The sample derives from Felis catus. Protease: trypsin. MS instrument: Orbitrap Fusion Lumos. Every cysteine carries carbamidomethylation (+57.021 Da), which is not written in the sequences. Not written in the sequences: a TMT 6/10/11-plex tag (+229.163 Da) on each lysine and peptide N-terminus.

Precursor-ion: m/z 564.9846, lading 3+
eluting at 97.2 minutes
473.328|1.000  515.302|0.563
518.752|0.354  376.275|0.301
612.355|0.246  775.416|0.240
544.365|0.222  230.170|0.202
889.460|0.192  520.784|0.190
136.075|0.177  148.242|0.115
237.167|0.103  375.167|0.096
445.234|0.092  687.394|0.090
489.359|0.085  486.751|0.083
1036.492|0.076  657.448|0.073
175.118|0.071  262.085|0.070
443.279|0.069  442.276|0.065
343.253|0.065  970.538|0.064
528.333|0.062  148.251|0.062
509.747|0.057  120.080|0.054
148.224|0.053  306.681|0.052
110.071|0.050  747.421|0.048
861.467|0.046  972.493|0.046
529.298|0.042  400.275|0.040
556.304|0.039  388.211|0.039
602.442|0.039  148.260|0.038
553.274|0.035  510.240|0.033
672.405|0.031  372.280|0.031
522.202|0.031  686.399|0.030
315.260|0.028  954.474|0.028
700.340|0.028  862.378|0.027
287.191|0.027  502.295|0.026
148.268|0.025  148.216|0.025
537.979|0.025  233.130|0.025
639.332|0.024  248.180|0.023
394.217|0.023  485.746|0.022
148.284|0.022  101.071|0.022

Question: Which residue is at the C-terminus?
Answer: Lysine, i.e. K.

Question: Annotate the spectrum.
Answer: 376.275 is y1 +K; 473.328 is y2 +P; 237.167 is y2²⁺; 544.365 is y3 +A; 657.448 is y4 +L; 287.191 is b1 +G; 400.275 is b2 +L; 515.302 is b3 +D; 612.355 is b4 +P; 775.416 is b5 +Y; 889.460 is b6 +N; 1036.492 is b7 +M(+15.99); 972.493 is b7-CH4SO; 372.280 is a2; 747.421 is a5; 861.467 is a6; 262.085 is NM(+15.99) internal; 375.167 is PYN internal; 522.202 is PYNM(+15.99) internal; 136.075 is imm(Y); 230.170 is whole tag

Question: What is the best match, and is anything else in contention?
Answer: GLDPYNM(+15.99)LAPK (99%)

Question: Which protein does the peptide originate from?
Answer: Cytochrome c oxidase subunit 5B, mitochondrial (COX5B, A0ABI7XUB4), residues 58 to 68.

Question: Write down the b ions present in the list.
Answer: b1, b2, b3, b4, b5, b6 and b7.

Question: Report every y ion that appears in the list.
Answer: y1, y2, y3 and y4.

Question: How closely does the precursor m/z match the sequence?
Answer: m/z calculated: 564.9847. Resulting error: -0.1 ppm.